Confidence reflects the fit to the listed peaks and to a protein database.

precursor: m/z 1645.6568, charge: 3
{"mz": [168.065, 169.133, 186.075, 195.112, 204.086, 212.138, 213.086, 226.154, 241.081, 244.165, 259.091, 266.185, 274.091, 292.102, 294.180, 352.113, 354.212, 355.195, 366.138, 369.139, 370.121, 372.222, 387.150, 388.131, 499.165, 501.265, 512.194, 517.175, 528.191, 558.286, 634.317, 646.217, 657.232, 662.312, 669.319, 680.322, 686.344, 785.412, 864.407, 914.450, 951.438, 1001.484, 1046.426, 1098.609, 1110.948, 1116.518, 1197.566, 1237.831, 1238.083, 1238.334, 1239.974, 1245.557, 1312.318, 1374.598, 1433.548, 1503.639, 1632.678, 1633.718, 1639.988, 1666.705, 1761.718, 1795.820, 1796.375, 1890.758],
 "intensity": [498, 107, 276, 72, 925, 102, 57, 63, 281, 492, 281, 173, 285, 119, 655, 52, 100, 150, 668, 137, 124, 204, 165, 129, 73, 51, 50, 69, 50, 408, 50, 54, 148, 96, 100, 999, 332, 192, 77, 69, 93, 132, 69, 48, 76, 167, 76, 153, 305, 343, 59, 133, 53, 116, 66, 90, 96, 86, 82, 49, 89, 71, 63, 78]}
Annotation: none
Putative peptide: no reliable match
Precursor neutral mass: 4933.949 Da

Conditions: Digestion: trypsin. For these spectra the fragmentation method was HCD.